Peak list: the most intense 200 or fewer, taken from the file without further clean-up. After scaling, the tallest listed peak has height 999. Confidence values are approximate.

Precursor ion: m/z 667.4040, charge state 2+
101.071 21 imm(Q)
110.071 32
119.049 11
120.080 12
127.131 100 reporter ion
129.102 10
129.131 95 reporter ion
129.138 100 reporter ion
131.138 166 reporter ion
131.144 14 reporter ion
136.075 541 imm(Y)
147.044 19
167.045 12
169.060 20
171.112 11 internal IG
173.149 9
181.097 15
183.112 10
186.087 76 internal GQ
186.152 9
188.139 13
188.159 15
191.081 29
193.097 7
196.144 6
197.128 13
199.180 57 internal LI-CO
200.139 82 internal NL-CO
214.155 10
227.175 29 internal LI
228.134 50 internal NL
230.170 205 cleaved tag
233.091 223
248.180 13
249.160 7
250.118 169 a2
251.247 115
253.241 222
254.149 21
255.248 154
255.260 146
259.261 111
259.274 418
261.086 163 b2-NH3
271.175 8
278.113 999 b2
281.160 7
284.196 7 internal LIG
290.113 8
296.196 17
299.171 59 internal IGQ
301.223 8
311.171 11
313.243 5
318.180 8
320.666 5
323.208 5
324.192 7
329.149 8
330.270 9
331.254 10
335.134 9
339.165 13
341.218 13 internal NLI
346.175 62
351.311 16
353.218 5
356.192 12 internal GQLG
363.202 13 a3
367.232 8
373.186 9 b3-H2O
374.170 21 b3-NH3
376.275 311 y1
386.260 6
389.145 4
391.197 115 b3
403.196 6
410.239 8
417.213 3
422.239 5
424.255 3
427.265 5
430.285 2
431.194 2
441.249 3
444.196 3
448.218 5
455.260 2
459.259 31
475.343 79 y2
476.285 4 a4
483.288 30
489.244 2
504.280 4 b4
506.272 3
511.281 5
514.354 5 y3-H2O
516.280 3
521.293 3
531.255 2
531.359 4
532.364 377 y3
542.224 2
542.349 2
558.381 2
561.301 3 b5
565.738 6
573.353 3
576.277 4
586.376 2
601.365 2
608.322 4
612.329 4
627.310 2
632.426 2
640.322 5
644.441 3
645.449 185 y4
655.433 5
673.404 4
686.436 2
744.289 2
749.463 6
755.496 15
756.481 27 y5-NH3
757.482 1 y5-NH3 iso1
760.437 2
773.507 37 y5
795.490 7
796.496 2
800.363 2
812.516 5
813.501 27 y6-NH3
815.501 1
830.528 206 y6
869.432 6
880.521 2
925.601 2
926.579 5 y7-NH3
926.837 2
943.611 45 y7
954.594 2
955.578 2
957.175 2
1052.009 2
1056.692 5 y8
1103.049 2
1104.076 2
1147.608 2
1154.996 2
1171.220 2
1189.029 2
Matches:
1. YNLIGQLGVK[TMT6plex]: 99%
Modified residues: a TMT 6/10/11-plex tag on K10
Elemental formula: C59[13C]4H105N14[15N]O16
Calculated monoisotopic mass: 1332.7968 Da
Precursor neutral mass: 1332.793 Da
Order not shown by the fragments: Y1-N2

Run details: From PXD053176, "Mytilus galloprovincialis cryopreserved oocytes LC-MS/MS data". The biological source of the sample is Mytilus galloprovincialis. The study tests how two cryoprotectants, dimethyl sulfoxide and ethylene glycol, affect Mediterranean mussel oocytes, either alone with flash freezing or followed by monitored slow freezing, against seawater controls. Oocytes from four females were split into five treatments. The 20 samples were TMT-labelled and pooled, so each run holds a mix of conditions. Recorded for this sample: material: oocytes; multiplexed conditions: seawater control, DMSO 1.5 M, ethylene glycol 1.5 M, each cryoprotectant with flash freezing or monitored slow freezing; fraction: 5. The sample was digested using trypsin. Data were collected on LTQ Orbitrap Elite.